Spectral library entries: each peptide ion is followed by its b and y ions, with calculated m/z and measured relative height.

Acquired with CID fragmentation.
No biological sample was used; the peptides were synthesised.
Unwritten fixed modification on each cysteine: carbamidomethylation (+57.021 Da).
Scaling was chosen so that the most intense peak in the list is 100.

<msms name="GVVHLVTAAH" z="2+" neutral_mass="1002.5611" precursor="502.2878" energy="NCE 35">
<peakList>
  <p mz="156.08" I="25" ion="y1"/>
  <p mz="157.10" I="4" ion="b2"/>
  <p mz="227.11" I="9" ion="y2"/>
  <p mz="249.64" I="3" ion="y5^2"/>
  <p mz="253.66" I="1" ion="b5^2"/>
  <p mz="256.17" I="7" ion="b3"/>
  <p mz="298.15" I="7" ion="y3"/>
  <p mz="353.72" I="2" ion="b7^2"/>
  <p mz="374.71" I="100" ion="y7^2"/>
  <p mz="389.23" I="12" ion="b8^2"/>
  <p mz="393.22" I="23" ion="b4"/>
  <p mz="399.20" I="23" ion="y4"/>
  <p mz="424.24" I="68" ion="y8^2"/>
  <p mz="473.78" I="8" ion="y9^2"/>
  <p mz="506.31" I="4" ion="b5"/>
  <p mz="605.38" I="19" ion="b6"/>
  <p mz="611.35" I="54" ion="y6"/>
  <p mz="706.42" I="8" ion="b7"/>
  <p mz="748.41" I="33" ion="y7"/>
  <p mz="777.46" I="24" ion="b8"/>
  <p mz="847.48" I="9" ion="y8"/>
  <p mz="848.50" I="54" ion="b9"/>
</peakList>
</msms>

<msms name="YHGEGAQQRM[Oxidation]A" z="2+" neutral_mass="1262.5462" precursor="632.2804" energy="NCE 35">
<peakList>
  <p mz="301.13" I="36" ion="b2"/>
  <p mz="358.15" I="4" ion="b3"/>
  <p mz="393.19" I="3" ion="y3"/>
  <p mz="487.19" I="10" ion="b4"/>
  <p mz="514.24" I="3" ion="b9^2"/>
  <p mz="521.25" I="4" ion="y4"/>
  <p mz="550.75" I="24" ion="y10^2"/>
  <p mz="587.76" I="9" ion="b10^2"/>
  <p mz="615.25" I="100" ion="b6"/>
  <p mz="649.31" I="2" ion="y5"/>
  <p mz="720.35" I="3" ion="y6"/>
  <p mz="743.31" I="5" ion="b7"/>
  <p mz="777.37" I="12" ion="y7"/>
  <p mz="906.41" I="4" ion="y8"/>
  <p mz="963.43" I="56" ion="y9"/>
</peakList>
</msms>

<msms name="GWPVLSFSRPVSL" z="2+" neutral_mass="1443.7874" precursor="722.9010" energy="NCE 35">
<peakList>
  <p mz="219.13" I="1" ion="y2"/>
  <p mz="244.11" I="2" ion="b2"/>
  <p mz="341.16" I="2" ion="b3"/>
  <p mz="415.26" I="20" ion="y4"/>
  <p mz="440.23" I="3" ion="b4"/>
  <p mz="515.78" I="2" ion="b9^2"/>
  <p mz="552.82" I="2" ion="y10^2"/>
  <p mz="553.31" I="10" ion="b5"/>
  <p mz="564.30" I="2" ion="b10^2"/>
  <p mz="571.36" I="10" ion="y5"/>
  <p mz="601.35" I="100" ion="y11^2"/>
  <p mz="613.84" I="6" ion="b11^2"/>
  <p mz="640.35" I="10" ion="b6"/>
  <p mz="657.35" I="14" ion="b12^2"/>
  <p mz="658.39" I="19" ion="y6"/>
  <p mz="694.39" I="8" ion="y12^2"/>
  <p mz="787.41" I="7" ion="b7"/>
  <p mz="805.46" I="11" ion="y7"/>
  <p mz="874.45" I="8" ion="b8"/>
  <p mz="892.49" I="22" ion="y8"/>
  <p mz="1005.57" I="9" ion="y9"/>
  <p mz="1030.55" I="40" ion="b9"/>
  <p mz="1104.64" I="2" ion="y10"/>
  <p mz="1201.69" I="10" ion="y11"/>
  <p mz="1226.67" I="5" ion="b11"/>
</peakList>
</msms>

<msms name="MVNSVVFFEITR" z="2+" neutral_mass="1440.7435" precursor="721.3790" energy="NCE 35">
<peakList>
  <p mz="231.12" I="3" ion="b2"/>
  <p mz="276.17" I="5" ion="y2"/>
  <p mz="345.16" I="5" ion="b3"/>
  <p mz="389.25" I="9" ion="y3"/>
  <p mz="432.19" I="5" ion="b4"/>
  <p mz="456.25" I="2" ion="y7^2"/>
  <p mz="505.79" I="2" ion="y8^2"/>
  <p mz="518.29" I="21" ion="y4"/>
  <p mz="531.26" I="37" ion="b5"/>
  <p mz="549.30" I="10" ion="y9^2"/>
  <p mz="606.32" I="8" ion="y10^2"/>
  <p mz="630.33" I="20" ion="b6"/>
  <p mz="655.86" I="9" ion="y11^2"/>
  <p mz="665.36" I="28" ion="y5"/>
  <p mz="777.40" I="7" ion="b7"/>
  <p mz="812.43" I="34" ion="y6"/>
  <p mz="911.50" I="100" ion="y7"/>
  <p mz="924.46" I="9" ion="b8"/>
  <p mz="1010.57" I="7" ion="y8"/>
  <p mz="1053.51" I="6" ion="b9"/>
  <p mz="1097.60" I="7" ion="y9"/>
  <p mz="1166.59" I="4" ion="b10"/>
  <p mz="1211.64" I="10" ion="y10"/>
  <p mz="1267.64" I="6" ion="b11"/>
</peakList>
</msms>

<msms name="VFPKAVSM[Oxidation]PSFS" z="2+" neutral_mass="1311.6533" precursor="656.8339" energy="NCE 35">
<peakList>
  <p mz="247.14" I="7" ion="b2"/>
  <p mz="253.12" I="6" ion="y2"/>
  <p mz="437.20" I="83" ion="y4"/>
  <p mz="438.74" I="2" ion="b8^2"/>
  <p mz="472.29" I="7" ion="b4"/>
  <p mz="487.26" I="1" ion="b9^2"/>
  <p mz="530.78" I="6" ion="b10^2"/>
  <p mz="533.77" I="100" ion="y10^2"/>
  <p mz="543.33" I="6" ion="b5"/>
  <p mz="584.24" I="8" ion="y5"/>
  <p mz="604.31" I="39" ion="b11^2"/>
  <p mz="607.30" I="4" ion="y11^2"/>
  <p mz="642.40" I="21" ion="b6"/>
  <p mz="671.27" I="9" ion="y6"/>
  <p mz="729.43" I="8" ion="b7"/>
  <p mz="770.34" I="2" ion="y7"/>
  <p mz="841.38" I="6" ion="y8"/>
  <p mz="876.46" I="94" ion="b8"/>
  <p mz="969.47" I="2" ion="y9"/>
  <p mz="1060.55" I="9" ion="b10"/>
  <p mz="1066.52" I="30" ion="y10"/>
</peakList>
</msms>